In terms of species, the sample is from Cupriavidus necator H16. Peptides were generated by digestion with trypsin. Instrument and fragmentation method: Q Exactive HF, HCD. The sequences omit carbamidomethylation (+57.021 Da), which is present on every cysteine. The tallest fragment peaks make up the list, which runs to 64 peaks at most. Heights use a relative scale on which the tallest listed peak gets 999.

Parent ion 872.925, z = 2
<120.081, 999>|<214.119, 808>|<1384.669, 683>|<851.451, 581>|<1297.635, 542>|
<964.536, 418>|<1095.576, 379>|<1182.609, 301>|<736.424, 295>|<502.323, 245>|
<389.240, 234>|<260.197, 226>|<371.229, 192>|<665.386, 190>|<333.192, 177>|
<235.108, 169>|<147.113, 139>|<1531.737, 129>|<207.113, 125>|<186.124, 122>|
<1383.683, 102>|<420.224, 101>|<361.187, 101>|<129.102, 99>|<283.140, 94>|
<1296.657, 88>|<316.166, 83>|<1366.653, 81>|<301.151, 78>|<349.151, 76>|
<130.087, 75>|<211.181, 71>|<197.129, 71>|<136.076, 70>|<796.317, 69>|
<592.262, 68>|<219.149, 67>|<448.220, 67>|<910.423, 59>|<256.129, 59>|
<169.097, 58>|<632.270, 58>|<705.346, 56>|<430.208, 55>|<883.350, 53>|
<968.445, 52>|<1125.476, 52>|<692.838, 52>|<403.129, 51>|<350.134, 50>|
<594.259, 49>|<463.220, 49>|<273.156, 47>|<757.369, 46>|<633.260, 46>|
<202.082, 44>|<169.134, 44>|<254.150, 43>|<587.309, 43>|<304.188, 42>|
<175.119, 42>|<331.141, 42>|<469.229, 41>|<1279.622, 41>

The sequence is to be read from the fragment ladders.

For precursor m/z 872.925 and charge 2+: neutral mass 1743.835 Da.

y series read C-terminus first; origin at water plus a proton (19.018):
y1 147.113: +128.095 = K
y2 260.197: +113.084 = L/I
y3 389.240: +129.043 = E
y4 502.323: +113.083 = L/I
y5 665.386: +163.063 = Y
y6 736.424: +71.038 = A
y7 851.451: +115.027 = D
y8 964.536: +113.085 = L/I
y9 1095.576: +131.040 = M
y10 1182.609: +87.033 = S
y11 1297.635: +115.026 = a gap consistent with D
y12 1384.669: +87.034 = S
y13 1531.737: +147.068 = F
Beyond the last y ion, up to the whole peptide (MH+): 213.11 = possibly G + R, or N + V

b-ion series, N-terminus onward, starting at 1.007 (a proton):
b? 214.119: +213.112 = possibly G + R, or N + V
b? 361.187: +147.068 = F
b? 448.220: +87.033 = S

What the steps support is [213.112]FS[115.026]SMLDAYLELK; they leave the rest open. L is written for L/I.

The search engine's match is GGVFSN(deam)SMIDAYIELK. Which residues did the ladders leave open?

The gap of 213.112 is GGV, calculated 213.111.
The gap of 115.026 is N(deam), calculated 115.027.
Its calculated mass is 1743.839 Da, and the precursor gives 1743.835.

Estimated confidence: 99%
Fragment ions: {"120.08": "imm. F", "129.10": "y1-H2O", "130.09": "y1-NH3", "136.08": "imm. Y", "147.11": "y1", "186.12": "a3", "207.11": "int(FS-CO)", "214.12": "b3", "235.11": "int(FS)", "260.20": "y2", "333.19": "a4", "350.13": "int(FSN(deam))", "361.19": "b4", "371.23": "y3-H2O", "389.24": "y3", "420.22": "a5", "430.21": "b5-H2O", "448.22": "b5", "463.22": "int(IDAY)", "502.32": "y4", "632.27": "b7-H2O", "665.39": "y5", "692.84": "y12++", "736.42": "y6", "757.37": "y13-H2O++", "851.45": "y7", "964.54": "y8", "1095.58": "y9", "1182.61": "y10", "1279.62": "y11-H2O", "1297.64": "y11", "1366.65": "y12-H2O", "1384.67": "y12", "1531.74": "y13"}